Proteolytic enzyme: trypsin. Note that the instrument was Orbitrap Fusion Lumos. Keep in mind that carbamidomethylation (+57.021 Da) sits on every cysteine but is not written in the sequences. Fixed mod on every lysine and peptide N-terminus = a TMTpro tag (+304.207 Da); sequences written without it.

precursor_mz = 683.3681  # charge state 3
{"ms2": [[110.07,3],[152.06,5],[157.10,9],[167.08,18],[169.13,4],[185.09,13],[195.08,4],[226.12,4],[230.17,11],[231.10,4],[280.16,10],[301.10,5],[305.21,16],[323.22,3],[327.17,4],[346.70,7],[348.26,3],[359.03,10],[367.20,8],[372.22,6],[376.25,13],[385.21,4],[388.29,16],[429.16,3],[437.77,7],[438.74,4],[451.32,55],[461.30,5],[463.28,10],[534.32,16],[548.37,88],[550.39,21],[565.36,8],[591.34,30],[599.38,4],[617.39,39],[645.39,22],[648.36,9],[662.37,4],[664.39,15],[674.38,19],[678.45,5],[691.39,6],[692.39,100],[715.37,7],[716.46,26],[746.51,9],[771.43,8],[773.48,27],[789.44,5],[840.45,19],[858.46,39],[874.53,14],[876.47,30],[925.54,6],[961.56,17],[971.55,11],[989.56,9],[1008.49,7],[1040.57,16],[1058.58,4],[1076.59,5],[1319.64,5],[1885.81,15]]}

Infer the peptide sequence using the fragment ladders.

From precursor m/z 683.3681 and charge 3+, the neutral mass comes to 2047.082 Da.

y series (read from the C-terminus; start 19.018, water plus a proton):
y1 451.32: +432.30 = K(+304.21)
y2 548.37: +97.05 = P
y3 715.37: +167.00 = S(+79.97)
Between the last y ion and the whole peptide (MH+): 1332.72 = an unassigned stretch

We read the b series from the N-terminus, starting from a proton (1.007):
b1 376.25: +375.24 = A with the terminal +304.21
b2 463.28: +87.03 = S
b3 534.32: +71.04 = A
b4 591.34: +57.02 = G
b5 692.39: +101.05 = T
b6 789.44: +97.05 = P
b7 876.47: +87.03 = S
b8 989.56: +113.09 = L/I
b9 1076.59: +87.03 = S

Given the precursor mass, the b ion at 1076.59 and the y ion at 715.37 break bonds that are 257.14 apart: a gap, perhaps R + T

Sequence with mass gaps: ASAGTPSLS<257.14>S[+79.9663]PK. Leu and Ile weigh the same, so both are written L.

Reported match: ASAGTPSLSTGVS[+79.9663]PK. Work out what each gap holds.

- TGV: calculated 257.138, observed 257.14
The whole peptide comes to 2047.085 Da, against 2047.082 measured.

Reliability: 0.99
Explained peaks:
ion	m/z
b(5)	692.39
y(2)	548.37
y(1)	451.32
b(7)-H2O	858.46
y(3)-H3PO4	617.39
b(4)	591.34
b(7)	876.47
y(5)-H3PO4	773.48
y(4)-H3PO4	716.46
b(5)-H2O	674.38
internal PS-H2O	167.08
y(7)-H3PO4	961.56
cleaved tag	305.21
b(3)	534.32
a(5)	664.39
y(6)-H3PO4	874.53
b(1)	376.25
internal PS	185.09
b(8)-H2O	971.55
b(2)	463.28
b(8)	989.56
internal GV	157.10
b(6)-H2O	771.43
y(3)	715.37
y(6)-H3PO4 2+	437.77
b(6)	789.44
b(9)	1076.59
internal PSLS	385.21
b(9)-H2O	1058.58
internal AGTP	327.17
a(1)	348.26